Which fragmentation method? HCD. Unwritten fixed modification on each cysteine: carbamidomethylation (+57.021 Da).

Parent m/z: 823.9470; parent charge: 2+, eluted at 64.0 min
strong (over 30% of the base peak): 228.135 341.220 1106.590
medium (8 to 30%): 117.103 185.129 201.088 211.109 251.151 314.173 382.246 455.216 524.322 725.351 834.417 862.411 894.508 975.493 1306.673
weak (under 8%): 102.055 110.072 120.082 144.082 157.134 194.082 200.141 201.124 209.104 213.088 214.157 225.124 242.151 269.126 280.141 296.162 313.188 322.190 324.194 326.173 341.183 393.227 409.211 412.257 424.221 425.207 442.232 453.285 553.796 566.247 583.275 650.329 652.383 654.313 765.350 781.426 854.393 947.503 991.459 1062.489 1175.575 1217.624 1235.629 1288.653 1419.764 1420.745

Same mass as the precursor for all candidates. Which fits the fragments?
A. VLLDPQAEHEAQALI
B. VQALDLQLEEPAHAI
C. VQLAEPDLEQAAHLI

C fits best. Matches among the b and y ions: 1 for A, 4 for B and 14 for C.

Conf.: confident
Assigned peaks: y3 (382.246) | y4 (453.285) | y5 (524.322) | y6 (652.383) | y7 (781.426) | y8 (894.508) | y10 (1106.590) | y10²⁺ (553.796) | y11 (1235.629) | y12 (1306.673) | y13 (1419.764) | b2 (228.135) | b3 (341.220) | b4 (412.257) | y11-H2O (1217.624) | y12-H2O (1288.653) | b2-NH3 (211.109) | b3-NH3 (324.194) | a2 (200.141) | LA-CO internal (157.134) | LA internal (185.129) | AE internal (201.088) | AH internal (209.104) | PD internal (213.088) | QL-CO internal (214.157) | QL internal (242.151) | HL internal (251.151) | AAH internal (280.141) | LAE-H2O internal (296.162) | QLA internal (313.188) | LAE internal (314.173) | AHL internal (322.190) | PDL internal (326.173) | AAHL internal (393.227) | QLAE internal (442.232) | EPDL internal (455.216) | PDLEQ internal (583.275) | PDLEQA internal (654.313) | Imm-E (102.055) | Imm-H (110.072)